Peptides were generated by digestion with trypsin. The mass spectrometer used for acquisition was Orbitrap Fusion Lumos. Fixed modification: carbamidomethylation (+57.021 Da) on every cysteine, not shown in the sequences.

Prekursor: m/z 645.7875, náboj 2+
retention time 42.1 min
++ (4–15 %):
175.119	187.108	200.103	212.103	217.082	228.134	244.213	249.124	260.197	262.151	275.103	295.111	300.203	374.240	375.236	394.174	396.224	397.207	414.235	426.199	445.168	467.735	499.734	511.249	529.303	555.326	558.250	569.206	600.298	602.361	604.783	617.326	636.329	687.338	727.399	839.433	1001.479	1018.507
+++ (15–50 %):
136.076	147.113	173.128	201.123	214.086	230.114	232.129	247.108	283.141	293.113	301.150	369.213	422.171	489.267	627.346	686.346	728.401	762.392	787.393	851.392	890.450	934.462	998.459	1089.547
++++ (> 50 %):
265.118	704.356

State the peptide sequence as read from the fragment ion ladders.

The precursor sits at m/z 645.7875 with charge 2+, so the neutral mass is 1289.560 Da.

From a start of water plus a proton (19.018), the y ions read from the C-terminal end:
y1 147.113: +128.095 = K
y2 260.197: +113.084 = L/I
y3 374.240: +114.043 = N
y4 489.267: +115.027 = D
y5 617.326: +128.059 = Q
y6 704.356: +87.030 = S
y7 851.392: +147.036 = M(+15.99)
y8 998.459: +147.067 = F
From the end of the y ladder to the whole peptide (MH+): 292.11 = a gap that may be E + Y (this step gives no order)

Reading, N- to C-terminus: (292.11 Da)FM[+15.9949]SQDNLK (unresolved stretches are given as masses). Read L as L or I.

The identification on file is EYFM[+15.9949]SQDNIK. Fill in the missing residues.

EY weighs 292.106, for the gap of 292.11.
Calculated mass 1289.560 Da; observed 1289.560 Da.

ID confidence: 99%
Peaks accounted for:
| m/z | ion |
|---|---|
| 147.11 | y1 |
| 260.20 | y2 |
| 374.24 | y3 |
| 489.27 | y4 |
| 617.33 | y5 |
| 704.36 | y6 |
| 851.39 | y7 |
| 426.20 | y7++ |
| 998.46 | y8 |
| 499.73 | y8++ |
| 293.11 | b2 |
| 600.30 | y5-NH3 |
| 686.35 | y6-H2O |
| 787.39 | y7-CH4SO |
| 934.46 | y8-CH4SO |
| 467.74 | y8-CH4SO++ |
| 275.10 | b2-H2O |
| 422.17 | b3-H2O |
| 569.21 | b4-H2O |
| 265.12 | a2 |
| 228.13 | NI internal |
| 295.11 | FM[+15.9949] internal |
| 445.17 | SQDN internal |
| 136.08 | Imm-Y |